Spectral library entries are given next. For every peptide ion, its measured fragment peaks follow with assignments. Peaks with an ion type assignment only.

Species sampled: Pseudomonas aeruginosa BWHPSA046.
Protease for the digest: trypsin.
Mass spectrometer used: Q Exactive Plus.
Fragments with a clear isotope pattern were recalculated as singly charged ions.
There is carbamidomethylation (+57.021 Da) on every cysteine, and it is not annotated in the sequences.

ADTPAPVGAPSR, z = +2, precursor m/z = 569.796
934.512|62 y10-H2O
851.474|336 y9
754.422|93 y8
683.384|999 y7
586.329|45 y6
525.272|10 y11-H2O(2+)
487.263|158 y5
476.767|28 y10(2+)
456.210|15 b5
438.200|40 b5-H2O
430.243|23 y4
377.714|24 y8(2+)
367.163|20 b4-H2O
359.204|38 y3
288.119|36 b3
270.143|24 int(TPA)
270.110|20 b3-H2O
252.134|44 int(TPA-H2O)
199.108|14 int(TP)
197.129|26 int(PV)
187.072|63 b2
181.098|20 int(TP-H2O)
175.120|18 y1
169.134|28 int(PV-CO)
169.098|89 int(PA)
159.077|14 a2
141.102|51 int(PA-CO)
Confidence: confident, 99%

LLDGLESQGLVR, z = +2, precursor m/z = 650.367
1186.634|48 y11
1073.559|999 y10
1055.543|52 y10-H2O
958.533|356 y9
901.502|80 y8
788.425|534 y7
770.412|41 y7-H2O
659.383|355 y6
572.351|62 y5
444.293|95 y4
399.224|67 b4
371.229|23 a4
342.204|55 b3
286.140|138 int(LDG)
274.189|41 y2
229.118|38 int(LD)
227.175|199 b2
201.124|23 int(LD-CO)
199.180|507 a2
175.119|142 y1
102.056|31 imm. E
101.072|75 imm. Q
Confidence: confident, 99%

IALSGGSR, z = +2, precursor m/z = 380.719
647.345|123 y7
576.309|253 y6
463.225|223 y5
376.193|65 y4
201.123|54 int(LS)
185.128|162 b2
183.112|20 int(LS-H2O)
175.119|58 y1
173.128|18 int(LS-CO)
158.093|12 y1-NH3
157.133|155 a2
145.061|11 int(SG)
86.097|999 imm. L/I
Confidence: confident, 98%